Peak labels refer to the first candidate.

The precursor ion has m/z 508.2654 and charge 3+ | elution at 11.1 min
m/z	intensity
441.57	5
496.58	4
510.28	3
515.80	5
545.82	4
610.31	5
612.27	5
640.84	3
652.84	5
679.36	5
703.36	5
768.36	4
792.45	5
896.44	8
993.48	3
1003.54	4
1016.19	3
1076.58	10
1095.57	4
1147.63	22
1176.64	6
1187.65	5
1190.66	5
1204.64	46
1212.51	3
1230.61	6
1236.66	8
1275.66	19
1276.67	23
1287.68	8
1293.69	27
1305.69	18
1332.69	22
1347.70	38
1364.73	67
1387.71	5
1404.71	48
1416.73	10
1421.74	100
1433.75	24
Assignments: 515.80 [b_10-H2O^2]; 610.31 [b_7-NH3]; 612.27 [y_6]; 768.36 [y_7]; 896.44 [y_8]; 1190.66 [b_12]; 1236.66 [y_11]; 1275.66 [y_12-H2O]; 1276.67 [y_12-NH3]; 1287.68 [b_13-H2O]; 1293.69 [y_12]; 1305.69 [b_13]; 1347.70 [y_13-NH3]; 1364.73 [y_13]; 1404.71 [y_14-NH3]; 1416.73 [b_14-NH3]; 1421.74 [y_14]; 1433.75 [b_14]
Rank 1: TGAGNILKRHAADQA [secure, 99%]
Elemental formula: C63H107N23O21 | Monoisotopic mass: 1521.8012 Da | Share of listed intensity explained: 70% | Protein match: Sodium/calcium exchanger 1 (Slc8a1, Q01728) | Observed mass: 1521.774 Da

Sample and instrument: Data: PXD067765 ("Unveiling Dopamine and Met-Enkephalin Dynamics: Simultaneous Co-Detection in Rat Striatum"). The biological material was derived from Rattus norvegicus. Recorded for this sample: material: striatal slice releasate; extract: C18 microbead capture. The spectra come from peptides that were not subjected to protease digestion. Run on timsTOF Pro 2.